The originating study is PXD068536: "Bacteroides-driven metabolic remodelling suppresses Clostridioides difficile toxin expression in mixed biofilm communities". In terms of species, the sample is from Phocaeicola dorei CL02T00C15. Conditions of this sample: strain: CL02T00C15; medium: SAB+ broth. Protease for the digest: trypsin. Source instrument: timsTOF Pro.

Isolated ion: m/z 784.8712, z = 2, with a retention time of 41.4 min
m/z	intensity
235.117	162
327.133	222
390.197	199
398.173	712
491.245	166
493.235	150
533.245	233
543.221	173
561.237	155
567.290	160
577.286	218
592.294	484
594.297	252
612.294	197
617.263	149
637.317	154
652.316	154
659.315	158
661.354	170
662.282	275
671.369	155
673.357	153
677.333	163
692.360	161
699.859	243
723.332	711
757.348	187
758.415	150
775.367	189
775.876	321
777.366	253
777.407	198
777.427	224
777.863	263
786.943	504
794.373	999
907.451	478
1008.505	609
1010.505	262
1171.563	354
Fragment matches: {"390.197": "y3", "491.245": "y4", "592.294": "y5", "723.332": "y6", "794.373": "y7", "907.451": "y8", "1008.505": "y9", "1171.563": "y10", "398.173": "b3", "561.237": "b4", "662.282": "b5", "775.367": "b6", "577.286": "y10-H2O^2", "659.315": "y11-NH3^2", "543.221": "b4-H2O", "757.348": "b6-H2O", "775.876": "prec-H2O^2", "327.133": "int YY"}
ID: AYYYTLAMTTNEK (0.99)
Modifications: none
Chemical formula: C71H105N15O23S
Matched intensity: 59%
Bond coverage: 8 of 12
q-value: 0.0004
Precursor neutral mass: 1567.728 Da
Order not shown by the fragments: A1-Y3, N11-K13